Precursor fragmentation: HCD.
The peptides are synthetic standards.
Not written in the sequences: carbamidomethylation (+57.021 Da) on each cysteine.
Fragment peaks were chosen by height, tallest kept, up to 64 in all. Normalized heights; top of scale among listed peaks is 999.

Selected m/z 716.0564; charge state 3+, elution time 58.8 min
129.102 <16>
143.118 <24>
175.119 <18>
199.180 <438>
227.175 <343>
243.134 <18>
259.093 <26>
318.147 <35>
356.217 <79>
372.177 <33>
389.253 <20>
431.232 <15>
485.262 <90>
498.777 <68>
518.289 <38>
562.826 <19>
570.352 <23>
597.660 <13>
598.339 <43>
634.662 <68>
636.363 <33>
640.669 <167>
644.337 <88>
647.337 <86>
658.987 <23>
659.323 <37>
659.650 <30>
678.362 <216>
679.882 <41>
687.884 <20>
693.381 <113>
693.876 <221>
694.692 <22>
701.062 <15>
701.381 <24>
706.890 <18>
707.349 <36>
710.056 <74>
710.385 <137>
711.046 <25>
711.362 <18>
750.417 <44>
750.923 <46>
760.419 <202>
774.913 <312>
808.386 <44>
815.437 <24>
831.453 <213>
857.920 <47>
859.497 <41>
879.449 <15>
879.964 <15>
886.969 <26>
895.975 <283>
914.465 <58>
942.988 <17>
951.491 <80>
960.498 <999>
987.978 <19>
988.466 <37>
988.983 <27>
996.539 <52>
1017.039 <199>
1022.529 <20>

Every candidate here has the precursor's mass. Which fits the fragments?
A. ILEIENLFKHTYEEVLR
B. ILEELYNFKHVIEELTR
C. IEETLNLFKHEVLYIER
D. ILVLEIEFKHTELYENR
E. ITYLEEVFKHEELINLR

B, ILEELYNFKHVIEELTR. b and y ions with a match: 8 for A, 25 for B, 6 for C, 4 for D and 2 for E.

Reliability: 0.99
Annotation:
y1: 175.12
y3: 389.25
y4: 518.29
y5: 647.34
y6: 760.42
y7: 859.50
y8: 996.54
y8++: 498.78
y9++: 562.83
y10++: 636.36
y11++: 693.38
y12++: 774.91
y13++: 831.45
y14++: 895.98
y15++: 960.50
y15+++: 640.67
y16++: 1017.04
y16+++: 678.36
b2: 227.18
b3: 356.22
b4: 485.26
b5: 598.34
b8: 1022.53
b10++: 644.34
b11++: 693.88
b12++: 750.42
b14++: 879.45
y14-H2O++: 886.97
y15-H2O++: 951.49
a2: 199.18
a5: 570.35
precursor-H2O+++: 710.06
precursor-NH3+++: 710.39
internal LE: 243.13
internal EE: 259.09
internal LEE: 372.18
b12++ isotope: 750.92